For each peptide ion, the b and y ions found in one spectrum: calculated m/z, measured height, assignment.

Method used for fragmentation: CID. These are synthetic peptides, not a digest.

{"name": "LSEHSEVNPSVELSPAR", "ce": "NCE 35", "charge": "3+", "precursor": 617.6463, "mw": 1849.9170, "peaks": {"175.119": [11, "y1"], "201.123": [31, "b2"], "215.624": [18, "y4²⁺"], "234.116": [12, "b4²⁺"], "246.156": [29, "y2"], "272.166": [24, "y5²⁺"], "277.632": [12, "b5²⁺"], "330.166": [21, "b3"], "336.687": [21, "y6²⁺"], "342.153": [32, "b6²⁺"], "343.209": [356, "y3"], "386.222": [93, "y7²⁺"], "430.241": [953, "y4"], "448.709": [86, "b8²⁺"], "467.225": [25, "b4"], "478.264": [463, "y9²⁺"], "497.235": [67, "b9²⁺"], "535.285": [104, "y10²⁺"], "540.751": [450, "b10²⁺"], "543.325": [595, "y5"], "554.257": [59, "b5"], "584.820": [56, "y11²⁺"], "590.286": [491, "b11²⁺"], "649.341": [17, "y12²⁺"], "654.807": [999, "b12²⁺"], "672.367": [850, "y6"], "683.299": [23, "b6"], "692.857": [17, "y13²⁺"], "711.349": [896, "b13²⁺"], "754.865": [393, "b14²⁺"], "761.386": [11, "y14²⁺"], "771.436": [314, "y7"], "782.368": [105, "b7"], "803.391": [48, "b15²⁺"], "825.908": [25, "y15²⁺"], "838.910": [37, "b16²⁺"], "858.468": [32, "y8"], "869.424": [21, "y16²⁺"], "896.411": [330, "b8"], "955.521": [59, "y9"], "993.464": [6, "b9"], "1069.564": [7, "y10"], "1080.496": [82, "b10"], "1179.564": [29, "b11"], "1308.607": [15, "b12"], "1421.691": [1, "b13"], "1521.766": [2, "y14"]}}

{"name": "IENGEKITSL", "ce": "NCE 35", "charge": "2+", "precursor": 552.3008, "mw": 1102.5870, "peaks": {"219.134": [38, "y2"], "243.134": [75, "b2"], "281.184": [8, "y5²⁺"], "320.182": [19, "y3"], "336.172": [9, "b6²⁺"], "357.177": [16, "b3"], "374.216": [3, "y7²⁺"], "414.198": [15, "b4"], "431.237": [20, "y8²⁺"], "433.266": [11, "y4"], "443.237": [17, "b8²⁺"], "486.753": [357, "b9²⁺"], "495.759": [192, "y9²⁺"], "543.241": [999, "b5"], "561.361": [17, "y5"], "671.336": [14, "b6"], "690.403": [20, "y6"], "747.425": [29, "y7"], "784.420": [40, "b7"], "861.468": [130, "y8"], "885.468": [48, "b8"], "972.500": [32, "b9"], "990.510": [14, "y9"]}}

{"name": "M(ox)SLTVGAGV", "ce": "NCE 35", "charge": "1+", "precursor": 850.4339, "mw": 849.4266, "peaks": {"246.145": [8, "y3"], "303.166": [88, "y4"], "348.159": [246, "b3"], "402.235": [515, "y5"], "449.206": [332, "b4"], "503.282": [792, "y6"], "548.275": [775, "b5"], "605.296": [288, "b6"], "616.366": [263, "y7"], "676.333": [999, "b7"], "703.398": [23, "y8"], "733.355": [751, "b8"]}}

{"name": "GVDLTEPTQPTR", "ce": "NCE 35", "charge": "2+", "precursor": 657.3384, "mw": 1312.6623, "peaks": {"272.124": [55, "b3"], "276.167": [5, "y2"], "350.193": [3, "y6²⁺"], "373.219": [436, "y3"], "385.208": [57, "b4"], "465.238": [12, "y8²⁺"], "486.256": [164, "b5"], "501.278": [41, "y4"], "521.780": [36, "y9²⁺"], "579.293": [127, "y10²⁺"], "602.326": [16, "y5"], "615.298": [395, "b6"], "699.378": [999, "y6"], "712.351": [8, "b7"], "813.399": [18, "b8"], "828.421": [392, "y7"], "929.469": [333, "y8"], "941.457": [381, "b9"], "1038.510": [4, "b10"], "1042.553": [43, "y9"], "1139.558": [24, "b11"], "1157.580": [11, "y10"]}}

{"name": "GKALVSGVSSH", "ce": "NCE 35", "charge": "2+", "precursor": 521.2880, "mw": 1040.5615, "peaks": {"156.077": [63, "y1"], "186.124": [190, "b2"], "235.160": [3, "b5²⁺"], "243.109": [62, "y2"], "257.161": [91, "b3"], "287.135": [7, "y6²⁺"], "307.187": [8, "b7²⁺"], "330.141": [171, "y3"], "370.245": [272, "b4"], "393.211": [9, "y8²⁺"], "400.237": [22, "b9²⁺"], "428.730": [34, "y9²⁺"], "429.209": [63, "y4"], "469.313": [672, "b5"], "486.231": [288, "y5"], "492.777": [71, "y10²⁺"], "556.345": [152, "b6"], "573.263": [999, "y6"], "613.367": [33, "b7"], "672.331": [750, "y7"], "712.435": [144, "b8"], "785.415": [427, "y8"], "799.467": [64, "b9"], "856.452": [717, "y9"], "886.499": [96, "b10"]}}

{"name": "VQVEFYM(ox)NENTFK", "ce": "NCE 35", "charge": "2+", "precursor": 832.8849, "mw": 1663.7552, "peaks": {"228.134": [1, "b2"], "294.181": [98, "y2"], "327.203": [176, "b3"], "395.229": [135, "y3"], "450.200": [1, "y7²⁺"], "456.245": [188, "b4"], "509.272": [239, "y4"], "531.732": [14, "y8²⁺"], "603.314": [206, "b5"], "605.266": [72, "y9²⁺"], "638.314": [156, "y5"], "669.787": [11, "y10²⁺"], "719.321": [545, "y11²⁺"], "752.357": [421, "y6"], "766.377": [200, "b6"], "783.351": [114, "y12²⁺"], "899.393": [486, "y7"], "913.412": [191, "b7"], "1027.455": [69, "b8"], "1062.456": [999, "y8"], "1156.498": [195, "b9"], "1209.525": [867, "y9"], "1270.541": [141, "b10"], "1338.567": [875, "y10"], "1371.589": [143, "b11"], "1437.635": [915, "y11"], "1518.657": [156, "b12"]}}

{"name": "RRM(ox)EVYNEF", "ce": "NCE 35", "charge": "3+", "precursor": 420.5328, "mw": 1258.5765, "peaks": {"157.108": [1, "b2²⁺"], "166.086": [110, "y1"], "295.129": [5, "y2"], "295.147": [5, "b4²⁺"], "313.210": [1, "b2"], "344.682": [13, "b5²⁺"], "409.172": [172, "y3"], "426.213": [10, "b6²⁺"], "460.245": [1, "b3"], "483.235": [53, "b7²⁺"], "547.756": [999, "b8²⁺"], "552.245": [1, "y8²⁺"], "572.235": [1, "y4"], "589.287": [1, "b4"], "671.304": [1, "y5"], "688.356": [1, "b5"], "800.346": [1, "y6"], "965.462": [1, "b7"]}}

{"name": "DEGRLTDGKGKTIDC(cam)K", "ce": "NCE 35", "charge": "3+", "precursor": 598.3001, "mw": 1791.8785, "peaks": {"211.589": [1, "y3²⁺"], "245.077": [15, "b2"], "268.131": [1, "y4²⁺"], "286.145": [1, "b5²⁺"], "302.098": [2, "b3"], "307.143": [597, "y2"], "336.669": [1, "b6²⁺"], "394.183": [5, "b7²⁺"], "411.213": [40, "y7²⁺"], "422.170": [28, "y3"], "458.199": [32, "b4"], "475.260": [13, "y8²⁺"], "486.741": [20, "b9²⁺"], "515.252": [51, "b10²⁺"], "535.254": [46, "y4"], "571.283": [49, "b5"], "579.299": [166, "b11²⁺"], "611.808": [39, "y11²⁺"], "629.823": [17, "b12²⁺"], "636.302": [136, "y5"], "668.350": [19, "y12²⁺"], "672.331": [87, "b6"], "686.365": [220, "b13²⁺"], "743.878": [999, "b14²⁺"], "764.397": [32, "y6"], "774.912": [33, "y14²⁺"], "787.358": [575, "b7"], "821.419": [130, "y7"], "823.894": [90, "b15²⁺"], "839.433": [4, "y15²⁺"], "844.380": [43, "b8"], "949.514": [2, "y8"], "972.474": [68, "b9"], "1006.535": [2, "y9"], "1029.496": [16, "b10"], "1121.562": [1, "y10"], "1157.591": [2, "b11"], "1222.610": [1, "y11"], "1258.639": [1, "b12"], "1335.694": [1, "y12"], "1371.723": [1, "b13"]}}

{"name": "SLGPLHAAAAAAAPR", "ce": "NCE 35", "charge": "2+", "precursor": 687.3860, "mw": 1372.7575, "peaks": {"201.123": [1, "b2"], "258.145": [19, "b3"], "272.172": [62, "y2"], "314.182": [3, "y7²⁺"], "343.209": [75, "y3"], "355.198": [11, "b4"], "374.211": [13, "b8²⁺"], "385.219": [7, "y9²⁺"], "409.730": [9, "b9²⁺"], "414.246": [85, "y4"], "445.248": [2, "b10²⁺"], "453.749": [290, "y10²⁺"], "468.282": [40, "b5"], "485.283": [123, "y5"], "510.291": [37, "y11²⁺"], "516.285": [20, "b12²⁺"], "551.804": [17, "b13²⁺"], "556.320": [160, "y6"], "558.817": [325, "y12²⁺"], "587.328": [999, "y13²⁺"], "605.341": [241, "b6"], "627.357": [209, "y7"], "643.870": [96, "y14²⁺"], "676.378": [176, "b7"], "698.394": [477, "y8"], "747.415": [105, "b8"], "769.432": [704, "y9"], "818.452": [96, "b9"], "889.489": [89, "b10"], "906.490": [409, "y10"], "960.526": [67, "b11"], "1019.574": [40, "y11"], "1031.563": [81, "b12"], "1102.600": [99, "b13"], "1116.627": [51, "y12"], "1173.649": [29, "y13"], "1199.653": [7, "b14"]}}

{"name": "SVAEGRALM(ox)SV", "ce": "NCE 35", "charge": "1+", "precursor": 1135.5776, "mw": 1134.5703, "peaks": {"352.154": [10, "y3"], "387.187": [14, "b4"], "444.209": [3, "b5"], "465.238": [10, "y4"], "536.275": [8, "y5"], "600.310": [274, "b6"], "671.347": [53, "b7"], "692.376": [28, "y6"], "749.397": [999, "y7"], "784.431": [92, "b8"], "878.440": [22, "y8"], "931.467": [71, "b9"], "949.477": [66, "y9"], "1018.499": [153, "b10"], "1048.546": [3, "y10"]}}

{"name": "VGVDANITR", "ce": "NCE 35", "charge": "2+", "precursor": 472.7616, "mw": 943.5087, "peaks": {"157.097": [68, "b2"], "175.119": [48, "y1"], "252.150": [1, "y4²⁺"], "256.166": [110, "b3"], "276.167": [210, "y2"], "287.669": [2, "y5²⁺"], "345.182": [7, "y6²⁺"], "371.193": [186, "b4"], "389.251": [131, "y3"], "394.717": [405, "y7²⁺"], "423.227": [49, "y8²⁺"], "442.230": [78, "b5"], "503.294": [311, "y4"], "556.273": [25, "b6"], "574.331": [395, "y5"], "669.357": [42, "b7"], "689.358": [999, "y6"], "770.404": [31, "b8"], "788.426": [255, "y7"], "845.448": [332, "y8"]}}

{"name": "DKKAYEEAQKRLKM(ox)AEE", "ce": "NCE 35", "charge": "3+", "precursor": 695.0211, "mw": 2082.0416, "peaks": {"222.134": [15, "b4²⁺"], "244.129": [53, "b2"], "277.103": [36, "y2"], "312.139": [11, "y5²⁺"], "348.140": [21, "y3"], "368.187": [22, "b6²⁺"], "372.224": [45, "b3"], "443.261": [77, "b4"], "446.731": [22, "y7²⁺"], "468.227": [20, "b8²⁺"], "495.176": [54, "y4"], "532.256": [23, "b9²⁺"], "574.808": [56, "y9²⁺"], "596.304": [83, "b10²⁺"], "606.325": [69, "b5"], "610.327": [145, "y10²⁺"], "623.271": [99, "y5"], "674.354": [785, "b11²⁺"], "735.367": [49, "b6"], "736.355": [32, "y6"], "739.369": [106, "y12²⁺"], "794.944": [55, "b13²⁺"], "820.901": [330, "y13²⁺"], "856.420": [943, "y14²⁺"], "864.410": [65, "b7"], "868.462": [37, "b14²⁺"], "892.456": [50, "y7"], "920.467": [999, "y15²⁺"], "935.447": [16, "b8"], "968.501": [74, "b16²⁺"], "984.515": [40, "y16²⁺"], "1020.551": [14, "y8"], "1063.505": [11, "b9"], "1148.609": [62, "y9"], "1191.600": [7, "b10"], "1219.646": [10, "y10"], "1348.689": [2, "y11"], "1460.786": [1, "b12"]}}